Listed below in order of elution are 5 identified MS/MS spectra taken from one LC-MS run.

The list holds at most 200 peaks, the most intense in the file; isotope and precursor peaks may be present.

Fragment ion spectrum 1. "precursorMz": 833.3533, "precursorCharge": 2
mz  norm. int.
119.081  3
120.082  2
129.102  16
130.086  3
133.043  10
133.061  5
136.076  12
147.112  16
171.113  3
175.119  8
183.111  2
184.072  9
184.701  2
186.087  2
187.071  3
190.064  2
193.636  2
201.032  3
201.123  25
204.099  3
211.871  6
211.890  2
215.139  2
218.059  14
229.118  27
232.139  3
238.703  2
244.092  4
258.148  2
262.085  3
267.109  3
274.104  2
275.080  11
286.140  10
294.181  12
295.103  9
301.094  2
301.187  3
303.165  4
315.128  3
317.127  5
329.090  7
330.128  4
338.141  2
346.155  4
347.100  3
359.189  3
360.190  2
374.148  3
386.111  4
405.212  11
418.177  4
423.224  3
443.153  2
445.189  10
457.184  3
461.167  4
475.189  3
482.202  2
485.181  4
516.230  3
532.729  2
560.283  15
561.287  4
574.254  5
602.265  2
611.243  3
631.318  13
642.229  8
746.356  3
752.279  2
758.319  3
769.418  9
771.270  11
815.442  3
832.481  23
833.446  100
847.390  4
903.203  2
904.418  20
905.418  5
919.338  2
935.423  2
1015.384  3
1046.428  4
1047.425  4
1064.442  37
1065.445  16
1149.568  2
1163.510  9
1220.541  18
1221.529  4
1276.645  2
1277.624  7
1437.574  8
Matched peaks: 120.082 (imm(F)), 129.102 (y1-H2O), 130.086 (y1-NH3), 133.043 (imm(C(cam))), 147.112 (y1), 187.071 (int EG), 190.064 (int GC(cam)-CO), 201.123 (a2), 218.059 (int GC(cam)), 229.118 (b2), 258.148 (a3), 267.109 (int HE), 274.104 (int GTD), 275.080 (int GC(cam)G), 286.140 (b3), 294.181 (y2), 317.127 (int C(cam)GV), 329.090 (int EGC(cam)-H2O), 347.100 (int EGC(cam)), 374.148 (int GC(cam)GV), 405.212 (y3-H2O), 418.177 (int VC(cam)GT), 423.224 (y3), 485.181 (b5-H2O), 532.729 (y9++), 560.283 (y4), 561.287 (y4 isotope), 602.265 (b6), 631.318 (y5), 746.356 (y6), 847.390 (y7), 904.418 (y8), 905.418 (y8 isotope), 1046.428 (y9-H2O), 1047.425 (y9-NH3), 1064.442 (y9), 1065.445 (y9 isotope), 1163.510 (y10), 1220.541 (y11), 1437.574 (y13)
Suggested sequence: VEGC(cam)GVC(cam)GTDAHEFK
Confidence: confident
Elemental formula: C68H104N20O25S2; Calculated mass: 1664.6923 Da; Explained intensity: 52%; Stretches of unproven order: V1-E2

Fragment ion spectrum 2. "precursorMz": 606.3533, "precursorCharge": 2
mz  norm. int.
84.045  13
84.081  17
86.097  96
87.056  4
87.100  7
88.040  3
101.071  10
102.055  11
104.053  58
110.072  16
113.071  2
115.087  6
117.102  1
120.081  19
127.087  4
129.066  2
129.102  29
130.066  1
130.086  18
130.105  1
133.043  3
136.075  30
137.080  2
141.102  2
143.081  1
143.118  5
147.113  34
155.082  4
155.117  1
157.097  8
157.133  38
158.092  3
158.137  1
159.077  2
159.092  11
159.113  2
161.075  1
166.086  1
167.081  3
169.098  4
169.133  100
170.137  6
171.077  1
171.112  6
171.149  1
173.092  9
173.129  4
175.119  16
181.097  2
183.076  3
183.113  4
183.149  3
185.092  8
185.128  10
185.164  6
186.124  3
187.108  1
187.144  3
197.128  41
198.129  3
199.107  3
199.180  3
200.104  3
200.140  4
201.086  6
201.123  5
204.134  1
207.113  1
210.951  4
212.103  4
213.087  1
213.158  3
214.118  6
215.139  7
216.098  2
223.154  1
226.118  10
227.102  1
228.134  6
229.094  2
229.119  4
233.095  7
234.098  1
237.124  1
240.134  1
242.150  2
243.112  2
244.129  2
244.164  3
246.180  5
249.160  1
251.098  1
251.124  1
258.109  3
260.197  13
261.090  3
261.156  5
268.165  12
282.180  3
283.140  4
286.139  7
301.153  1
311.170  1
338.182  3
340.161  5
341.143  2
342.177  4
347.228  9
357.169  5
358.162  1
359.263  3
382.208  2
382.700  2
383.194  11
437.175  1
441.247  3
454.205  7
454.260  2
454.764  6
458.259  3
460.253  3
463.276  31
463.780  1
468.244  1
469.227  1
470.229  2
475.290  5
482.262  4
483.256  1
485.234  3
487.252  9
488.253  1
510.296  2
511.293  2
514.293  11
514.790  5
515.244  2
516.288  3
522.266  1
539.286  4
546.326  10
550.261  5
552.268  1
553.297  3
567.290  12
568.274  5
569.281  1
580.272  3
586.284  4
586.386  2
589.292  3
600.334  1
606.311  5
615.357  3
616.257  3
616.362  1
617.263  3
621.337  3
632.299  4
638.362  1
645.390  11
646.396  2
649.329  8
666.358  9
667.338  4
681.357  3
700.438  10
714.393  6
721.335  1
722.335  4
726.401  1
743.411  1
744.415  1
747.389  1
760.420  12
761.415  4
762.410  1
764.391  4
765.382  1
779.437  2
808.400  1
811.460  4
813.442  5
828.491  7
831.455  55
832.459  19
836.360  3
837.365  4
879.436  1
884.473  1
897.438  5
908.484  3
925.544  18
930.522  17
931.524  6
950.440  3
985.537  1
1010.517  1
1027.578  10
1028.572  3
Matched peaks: 84.045 (imm(Q-NH3)), 84.081 (imm(K-NH3)), 86.097 (imm(L/I)), 87.100 (imm(L/I) isotope), 88.040 (imm(D)), 101.071 (imm(Q)), 129.102 (y1-H2O), 130.086 (y1-NH3), 130.105 (y1-H2O isotope), 147.113 (y1), 157.133 (a2), 158.137 (a2 isotope), 185.128 (b2), 246.180 (y2), 268.165 (int PVA), 282.180 (b3), 283.140 (int AQT-H2O), 286.139 (int VAD), 301.153 (int AQT), 347.228 (y3), 383.194 (int PVAD), 458.259 (y4-NH3), 475.290 (y4), 482.262 (int PVADV), 514.293 (y10++), 514.790 (y10++ isotope), 546.326 (y5), 553.297 (int PVADVA), 645.390 (y6), 646.396 (y6 isotope), 760.420 (y7), 813.442 (y8-H2O), 831.455 (y8), 832.459 (y8 isotope), 930.522 (y9), 931.524 (y9 isotope), 1027.578 (y10), 1028.572 (y10 isotope)
Suggested sequence: AIPVADVAQTVK
Confidence: confident
Elemental formula: C54H94N14O17; Calculated mass: 1210.6921 Da; Explained intensity: 38%; Stretches of unproven order: A1-I2

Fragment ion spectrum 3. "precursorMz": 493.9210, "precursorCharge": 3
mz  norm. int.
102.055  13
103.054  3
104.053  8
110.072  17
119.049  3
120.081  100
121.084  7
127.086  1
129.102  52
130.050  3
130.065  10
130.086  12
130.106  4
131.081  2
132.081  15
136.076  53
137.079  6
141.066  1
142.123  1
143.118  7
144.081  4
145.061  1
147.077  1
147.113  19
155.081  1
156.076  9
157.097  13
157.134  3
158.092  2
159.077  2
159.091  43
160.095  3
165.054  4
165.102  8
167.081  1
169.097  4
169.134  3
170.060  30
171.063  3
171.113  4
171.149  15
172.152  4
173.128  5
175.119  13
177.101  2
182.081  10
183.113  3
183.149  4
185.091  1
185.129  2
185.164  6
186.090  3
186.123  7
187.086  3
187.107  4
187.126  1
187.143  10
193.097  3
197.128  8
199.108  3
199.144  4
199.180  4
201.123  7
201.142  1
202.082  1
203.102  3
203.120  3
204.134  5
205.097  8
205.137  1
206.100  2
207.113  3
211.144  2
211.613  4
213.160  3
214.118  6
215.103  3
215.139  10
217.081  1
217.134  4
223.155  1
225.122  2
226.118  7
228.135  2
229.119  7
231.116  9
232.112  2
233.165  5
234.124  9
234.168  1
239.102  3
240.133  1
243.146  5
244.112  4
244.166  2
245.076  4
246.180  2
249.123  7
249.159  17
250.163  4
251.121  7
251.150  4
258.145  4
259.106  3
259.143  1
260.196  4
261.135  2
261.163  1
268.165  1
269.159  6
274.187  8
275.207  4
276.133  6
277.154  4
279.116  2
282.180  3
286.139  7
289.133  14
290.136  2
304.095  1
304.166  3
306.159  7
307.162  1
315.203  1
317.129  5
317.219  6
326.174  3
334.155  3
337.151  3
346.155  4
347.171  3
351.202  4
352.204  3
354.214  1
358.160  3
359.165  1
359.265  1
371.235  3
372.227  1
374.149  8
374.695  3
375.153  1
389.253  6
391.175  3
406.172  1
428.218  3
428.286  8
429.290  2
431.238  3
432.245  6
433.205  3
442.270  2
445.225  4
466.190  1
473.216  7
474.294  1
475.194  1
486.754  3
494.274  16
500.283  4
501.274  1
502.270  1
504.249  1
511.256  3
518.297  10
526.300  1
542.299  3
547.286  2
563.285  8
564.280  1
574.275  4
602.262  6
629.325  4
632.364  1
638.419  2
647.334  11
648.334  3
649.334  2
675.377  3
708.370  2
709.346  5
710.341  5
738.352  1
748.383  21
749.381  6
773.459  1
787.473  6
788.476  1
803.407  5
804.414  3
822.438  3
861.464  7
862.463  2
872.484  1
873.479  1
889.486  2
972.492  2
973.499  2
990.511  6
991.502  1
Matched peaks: 102.055 (imm(E)), 120.081 (imm(F)), 121.084 (imm(F) isotope), 129.102 (y1-H2O), 130.086 (y1-NH3), 147.113 (y1), 159.091 (imm(W)), 160.095 (imm(W) isotope), 275.207 (y2), 286.139 (int GVE), 304.166 (int FGV), 306.159 (a2), 307.162 (a2 isotope), 334.155 (b2), 372.227 (y3-NH3), 374.695 (y6++), 389.253 (y3), 391.175 (b3), 431.238 (y7++), 433.205 (int FGVE), 486.754 (y8-H2O++), 500.283 (y4-H2O), 518.297 (y4), 629.325 (y5-H2O), 647.334 (y5), 648.334 (y5 isotope), 649.334 (y5 2nd isotope), 748.383 (y6), 749.381 (y6 isotope), 861.464 (y7), 862.463 (y7 isotope), 972.492 (y8-H2O), 973.499 (y8-H2O isotope), 990.511 (y8)
Suggested sequence: WFGVELTEENKK
Confidence: confident
Elemental formula: C68H102N16O21; Calculated mass: 1478.7405 Da; Explained intensity: 33%; Stretches of unproven order: W1-F2

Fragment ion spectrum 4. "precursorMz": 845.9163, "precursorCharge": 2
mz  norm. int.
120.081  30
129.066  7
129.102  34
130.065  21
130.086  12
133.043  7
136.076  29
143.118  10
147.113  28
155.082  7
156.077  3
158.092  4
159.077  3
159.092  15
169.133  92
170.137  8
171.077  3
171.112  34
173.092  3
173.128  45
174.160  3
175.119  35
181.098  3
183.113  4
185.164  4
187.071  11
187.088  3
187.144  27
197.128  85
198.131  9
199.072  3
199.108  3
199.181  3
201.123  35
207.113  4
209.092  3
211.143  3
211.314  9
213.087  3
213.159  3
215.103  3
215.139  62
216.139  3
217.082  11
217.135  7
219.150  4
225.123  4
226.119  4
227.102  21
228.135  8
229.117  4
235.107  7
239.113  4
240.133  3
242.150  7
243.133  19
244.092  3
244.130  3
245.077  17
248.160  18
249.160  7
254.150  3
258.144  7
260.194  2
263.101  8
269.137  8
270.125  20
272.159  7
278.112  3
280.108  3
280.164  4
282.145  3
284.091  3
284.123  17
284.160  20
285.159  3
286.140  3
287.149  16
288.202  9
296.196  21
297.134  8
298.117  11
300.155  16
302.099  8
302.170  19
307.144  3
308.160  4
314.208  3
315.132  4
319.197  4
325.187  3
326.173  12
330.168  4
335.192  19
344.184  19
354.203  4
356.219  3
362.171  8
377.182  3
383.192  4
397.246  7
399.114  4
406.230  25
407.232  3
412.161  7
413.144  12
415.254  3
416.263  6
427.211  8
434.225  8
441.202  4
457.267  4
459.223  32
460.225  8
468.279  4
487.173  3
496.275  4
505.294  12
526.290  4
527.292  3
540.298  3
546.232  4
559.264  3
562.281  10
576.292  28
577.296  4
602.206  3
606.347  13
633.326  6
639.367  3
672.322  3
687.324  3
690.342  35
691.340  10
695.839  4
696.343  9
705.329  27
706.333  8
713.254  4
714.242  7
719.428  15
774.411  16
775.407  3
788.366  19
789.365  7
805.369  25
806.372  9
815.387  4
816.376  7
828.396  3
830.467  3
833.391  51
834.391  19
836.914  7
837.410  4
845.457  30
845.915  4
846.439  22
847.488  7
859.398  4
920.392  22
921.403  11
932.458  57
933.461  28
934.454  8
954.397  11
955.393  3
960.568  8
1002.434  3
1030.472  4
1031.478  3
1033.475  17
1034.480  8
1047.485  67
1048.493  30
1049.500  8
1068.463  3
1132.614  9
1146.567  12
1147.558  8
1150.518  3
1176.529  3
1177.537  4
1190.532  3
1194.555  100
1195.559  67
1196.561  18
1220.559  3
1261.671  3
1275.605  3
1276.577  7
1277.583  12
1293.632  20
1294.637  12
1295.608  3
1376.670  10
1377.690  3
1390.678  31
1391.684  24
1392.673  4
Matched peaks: 129.102 (y1-H2O), 130.086 (y1-NH3), 147.113 (y1), 159.092 (imm(W)), 248.160 (y2), 287.149 (a2), 297.134 (b2-H2O), 298.117 (b2-NH3), 335.192 (y3), 406.230 (y4), 407.232 (y4 isotope), 412.161 (b3-H2O), 413.144 (b3-NH3), 505.294 (y5), 606.347 (y6), 713.254 (b6-H2O), 714.242 (b6-NH3), 719.428 (y7), 830.467 (y8-NH3), 836.914 (precursor-H2O++), 837.410 (precursor-H2O++ isotope), 845.915 (precursor++), 954.397 (b8-H2O), 955.393 (b8-H2O isotope), 960.568 (y9), 1068.463 (b9-NH3), 1132.614 (y11), 1261.671 (y12), 1376.670 (y13)
Suggested sequence: QWDEGDLQLTVASTK
Confidence: probable
Elemental formula: C73H115N19O27; Calculated mass: 1689.8210 Da; Explained intensity: 13%; Stretches of unproven order: Q1-W2, G5-D6, L7-Q8
Looks chimeric with: LGEPVFDVQEC(cam)QIR (2+), giving 171.112 (b2), 175.119 (y1), 288.202 (y2), 300.155 (b3), 416.263 (y3), 496.275 (b5), 576.292 (y4), 705.329 (y5), 833.391 (y6), 932.458 (y7), 1047.485 (y8), 1194.555 (y9), 1390.678 (y11)

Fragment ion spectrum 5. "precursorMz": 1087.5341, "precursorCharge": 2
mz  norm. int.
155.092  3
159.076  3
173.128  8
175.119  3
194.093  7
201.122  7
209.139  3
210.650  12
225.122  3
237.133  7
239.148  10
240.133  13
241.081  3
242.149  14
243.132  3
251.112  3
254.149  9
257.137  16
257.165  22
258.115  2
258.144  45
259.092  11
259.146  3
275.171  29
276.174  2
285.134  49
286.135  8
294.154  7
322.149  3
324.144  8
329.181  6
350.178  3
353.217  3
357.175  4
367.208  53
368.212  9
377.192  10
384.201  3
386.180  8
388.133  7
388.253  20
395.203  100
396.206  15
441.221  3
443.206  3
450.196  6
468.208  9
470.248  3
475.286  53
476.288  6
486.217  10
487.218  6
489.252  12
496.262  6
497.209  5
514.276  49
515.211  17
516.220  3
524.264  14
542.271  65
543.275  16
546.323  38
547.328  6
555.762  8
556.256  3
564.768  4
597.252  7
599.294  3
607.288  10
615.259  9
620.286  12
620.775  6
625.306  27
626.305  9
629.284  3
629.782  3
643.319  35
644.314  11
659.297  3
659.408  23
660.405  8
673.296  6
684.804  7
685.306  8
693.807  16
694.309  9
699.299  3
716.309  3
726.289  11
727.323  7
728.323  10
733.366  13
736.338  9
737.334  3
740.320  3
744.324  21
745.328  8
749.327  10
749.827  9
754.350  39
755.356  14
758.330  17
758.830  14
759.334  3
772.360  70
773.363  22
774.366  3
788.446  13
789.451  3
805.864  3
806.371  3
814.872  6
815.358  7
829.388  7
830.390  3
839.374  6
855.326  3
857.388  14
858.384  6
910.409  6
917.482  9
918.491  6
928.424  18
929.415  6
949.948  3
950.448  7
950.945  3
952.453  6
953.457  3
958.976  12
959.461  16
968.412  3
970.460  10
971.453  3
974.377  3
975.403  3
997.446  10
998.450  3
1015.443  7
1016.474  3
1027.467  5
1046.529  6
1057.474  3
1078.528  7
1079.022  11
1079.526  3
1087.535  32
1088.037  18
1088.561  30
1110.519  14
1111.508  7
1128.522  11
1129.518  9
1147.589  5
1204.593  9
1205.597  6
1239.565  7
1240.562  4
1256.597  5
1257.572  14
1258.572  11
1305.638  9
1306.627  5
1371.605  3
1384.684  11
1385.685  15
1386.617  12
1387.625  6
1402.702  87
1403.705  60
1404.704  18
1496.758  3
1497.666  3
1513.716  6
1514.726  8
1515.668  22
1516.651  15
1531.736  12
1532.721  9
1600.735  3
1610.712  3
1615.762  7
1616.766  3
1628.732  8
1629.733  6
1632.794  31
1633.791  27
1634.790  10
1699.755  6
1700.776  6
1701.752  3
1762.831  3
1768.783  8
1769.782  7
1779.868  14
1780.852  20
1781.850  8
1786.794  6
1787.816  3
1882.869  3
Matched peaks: 159.076 (b2), 173.128 (int SL-CO), 201.122 (int SL), 209.139 (int VH-CO), 225.122 (int EL-H2O), 237.133 (int VH), 240.133 (b3-H2O), 241.081 (int EE-H2O), 242.149 (int LQ), 243.132 (int EL), 257.137 (int HF-CO), 258.144 (b3), 259.092 (int EE), 259.146 (b3 isotope), 275.171 (y2), 276.174 (y2 isotope), 285.134 (int HF), 286.135 (int HF isotope), 294.154 (int GVH), 329.181 (int SLQ), 357.175 (int PTGT), 367.208 (a4), 368.212 (a4 isotope), 377.192 (b4-H2O), 384.201 (int VHF), 386.180 (int HFT), 388.133 (int EEE), 388.253 (y3), 395.203 (b4), 396.206 (b4 isotope), 441.221 (int GVHF), 475.286 (y4), 476.288 (y4 isotope), 486.217 (int PTGTE), 487.218 (int PTGTE isotope), 514.276 (a5), 524.264 (b5-H2O), 542.271 (b5), 543.275 (b5 isotope), 546.323 (y5), 547.328 (y5 isotope), 555.762 (b11-H2O++), 564.768 (b11++), 615.259 (int PTGTEE), 620.286 (b12-H2O++), 625.306 (b6-H2O), 626.305 (b6-H2O isotope), 629.284 (b12++), 629.782 (b12++ isotope), 643.319 (b6), 644.314 (y12-H2O++), 659.408 (y6), 660.405 (y6 isotope), 684.804 (b13-H2O++), 685.306 (b13-H2O++ isotope), 693.807 (b13++), 694.309 (b13++ isotope), 749.327 (b14-H2O++), 749.827 (b14-H2O++ isotope), 754.350 (b7-H2O), 755.356 (b7-H2O isotope), 758.330 (b14++), 758.830 (b14++ isotope), 759.334 (b14++ 2nd isotope), 772.360 (b7), 773.363 (b7 isotope), 774.366 (b7 2nd isotope), 788.446 (y7), 789.451 (y7 isotope), 805.864 (b15-H2O++), 806.371 (b15-H2O++ isotope), 814.872 (b15++), 917.482 (y8), 918.491 (y8 isotope), 949.948 (y17-H2O++), 950.448 (b18++), 950.945 (b18++ isotope), 952.453 (b9-H2O), 953.457 (b9-H2O isotope), 970.460 (b9), 1046.529 (y9), 1078.528 (precursor-H2O++), 1079.022 (precursor-NH3++), 1079.526 (precursor-NH3++ isotope), 1087.535 (precursor++), 1088.037 (precursor++ isotope), 1110.519 (b11-H2O), 1128.522 (b11), 1129.518 (b11 isotope), 1147.589 (y10), 1204.593 (y11), 1205.597 (y11 isotope), 1239.565 (b12-H2O), 1240.562 (b12-H2O isotope), 1257.572 (b12), 1258.572 (b12 isotope), 1305.638 (y12), 1384.684 (y13-H2O), 1385.685 (y13-NH3), 1386.617 (b13), 1387.625 (b13 isotope), 1402.702 (y13), 1403.705 (y13 isotope), 1404.704 (y13 2nd isotope), 1513.716 (y14-H2O), 1514.726 (y14-NH3), 1515.668 (b14), 1531.736 (y14), 1600.735 (a15), 1610.712 (b15-H2O), 1615.762 (y15-NH3), 1616.766 (y15-NH3 isotope), 1628.732 (b15), 1629.733 (b15 isotope), 1632.794 (y15), 1633.791 (y15 isotope), 1634.790 (y15 2nd isotope), 1699.755 (b16), 1762.831 (y16-NH3), 1768.783 (b17-H2O), 1769.782 (b17-H2O isotope), 1779.868 (y16), 1786.794 (b17)
Suggested sequence: TGVHFTEPTGTEEELASLQK
Confidence: confident
Elemental formula: C94H148N24O35; Calculated mass: 2173.0539 Da; Explained intensity: 76%; Stretches of unproven order: T1-G2, Q19-K20

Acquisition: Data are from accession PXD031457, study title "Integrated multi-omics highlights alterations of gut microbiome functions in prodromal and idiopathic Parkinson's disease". Multi-omics study (metagenomics, metatranscriptomics, metabolomics and metaproteomics) of fecal microbiomes from people with Parkinson's disease, people with idiopathic REM sleep behaviour disorder (a prodrome of Parkinson's disease) and healthy controls. These runs are label-free metaproteomics of stool samples, aimed at functional differences of the gut microbiome between the groups. The protease used was trypsin. Acquisition was done on Q Exactive HF.